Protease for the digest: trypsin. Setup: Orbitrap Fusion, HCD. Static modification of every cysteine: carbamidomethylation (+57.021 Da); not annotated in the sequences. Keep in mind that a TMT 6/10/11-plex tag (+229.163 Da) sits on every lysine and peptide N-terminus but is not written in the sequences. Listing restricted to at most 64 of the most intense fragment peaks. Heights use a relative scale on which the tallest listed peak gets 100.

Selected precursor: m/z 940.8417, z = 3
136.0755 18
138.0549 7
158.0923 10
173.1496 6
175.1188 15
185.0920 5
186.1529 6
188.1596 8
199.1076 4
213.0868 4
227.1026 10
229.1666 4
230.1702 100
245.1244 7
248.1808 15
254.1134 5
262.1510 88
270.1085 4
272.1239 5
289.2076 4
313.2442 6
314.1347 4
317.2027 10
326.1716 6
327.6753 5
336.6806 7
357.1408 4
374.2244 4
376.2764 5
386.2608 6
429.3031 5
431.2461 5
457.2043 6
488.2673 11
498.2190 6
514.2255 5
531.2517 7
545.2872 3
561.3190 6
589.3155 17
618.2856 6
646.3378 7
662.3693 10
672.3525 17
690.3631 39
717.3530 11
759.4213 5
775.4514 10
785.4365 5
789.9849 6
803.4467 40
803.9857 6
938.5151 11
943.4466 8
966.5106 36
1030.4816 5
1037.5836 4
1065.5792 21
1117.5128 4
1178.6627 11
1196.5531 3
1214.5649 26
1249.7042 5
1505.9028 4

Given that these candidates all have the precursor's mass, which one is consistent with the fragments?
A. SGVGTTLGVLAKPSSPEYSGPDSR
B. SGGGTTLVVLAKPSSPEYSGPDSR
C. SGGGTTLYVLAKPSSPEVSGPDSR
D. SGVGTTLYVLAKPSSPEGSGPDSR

SGGGTTLYVLAKPSSPEVSGPDSR, labeled C.

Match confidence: high
Matched peaks: whole tag (230.1702), y2 (262.1510), b7 (803.4467), b6 (690.3631), b8 (966.5106), y12 (1214.5649), b9 (1065.5792), imm. Y (136.0755), b6-H2O (672.3525), b5 (589.3155), y1 (175.1188), a8 (938.5151), y7 (717.3530), b10 (1178.6627), b4 (488.2673), y1-NH3 (158.0923), b1 (317.2027), PE internal (227.1026), a7 (775.4514), a6 (662.3693), y9 (943.4466), y2-NH3 (245.1244), y5 (531.2517), a5 (561.3190), y4-NH3 (457.2043), y6 (618.2856), b12++ (803.9857), PSSPE internal (498.2190), PEV internal (326.1716), y5-NH3 (514.2255), b7-H2O (785.4365), b3 (431.2461), AK internal (429.3031), PS internal (185.0920), y10 (1030.4816), PSS-H2O internal (254.1134), PSS internal (272.1239), b11 (1249.7042), GPD internal (270.1085), SGPD internal (357.1408), PD internal (213.0868), a1 (289.2076), SPE internal (314.1347), a9 (1037.5836), b2 (374.2244), y11 (1117.5128), PE-CO internal (199.1076), y12-H2O (1196.5531)